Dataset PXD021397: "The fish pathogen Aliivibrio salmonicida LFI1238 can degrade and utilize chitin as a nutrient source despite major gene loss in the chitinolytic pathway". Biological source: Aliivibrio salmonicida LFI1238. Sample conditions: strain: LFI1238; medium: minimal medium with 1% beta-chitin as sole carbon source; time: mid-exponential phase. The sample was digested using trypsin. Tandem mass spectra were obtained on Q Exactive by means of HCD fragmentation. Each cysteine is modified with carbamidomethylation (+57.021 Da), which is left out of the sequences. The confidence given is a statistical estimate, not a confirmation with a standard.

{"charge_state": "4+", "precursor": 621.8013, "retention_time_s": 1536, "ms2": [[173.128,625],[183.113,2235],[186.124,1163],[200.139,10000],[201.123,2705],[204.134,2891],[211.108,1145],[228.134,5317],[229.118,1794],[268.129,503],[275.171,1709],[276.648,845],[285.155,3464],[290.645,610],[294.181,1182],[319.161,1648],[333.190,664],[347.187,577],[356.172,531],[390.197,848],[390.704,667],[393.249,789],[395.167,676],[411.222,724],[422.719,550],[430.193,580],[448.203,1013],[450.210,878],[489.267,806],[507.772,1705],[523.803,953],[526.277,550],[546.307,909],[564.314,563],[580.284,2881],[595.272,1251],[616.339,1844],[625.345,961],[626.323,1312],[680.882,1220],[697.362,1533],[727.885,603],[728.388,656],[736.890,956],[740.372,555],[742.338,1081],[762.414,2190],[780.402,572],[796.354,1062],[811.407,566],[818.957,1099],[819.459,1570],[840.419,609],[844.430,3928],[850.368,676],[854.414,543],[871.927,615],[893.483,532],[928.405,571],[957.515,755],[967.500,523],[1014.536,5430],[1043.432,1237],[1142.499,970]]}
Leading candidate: GKEQHISIPSHQVDADFFEDGK - 99%
Calculated mass: 2483.1717 Da | Matched intensity: 24% | Bonds covered: 13 of 21 | Precursor neutral mass: 2483.176 Da | Residues whose order the peaks leave open: G1-K2, E3-H5, P9-Q12, A15-D16, G21-K22
Assigned peaks:
ion	m/z
b2	186.12
y2	204.13
b5 2+	290.65
y3	319.16
b6 2+	347.19
b7 2+	390.70
internal EQH	395.17
y4-H2O	430.19
y4	448.20
internal PSHQ	450.21
b5	580.28
y5	595.27
y6	742.34
b7	780.40
y14 2+	796.35
b16 2+	871.93
b8	893.48
y8	928.41
y9	1043.43
y10	1142.50
Another precursor seems to contribute: NIGIFAHVDAGK, 2+, precursor 621.34. Ions: b2 228.13, y3 275.17, b3 285.16, y4 390.20, y5 489.27, y6 626.32, y7 697.36, y8 844.43, y9 957.52, b9 967.50, y10 1014.54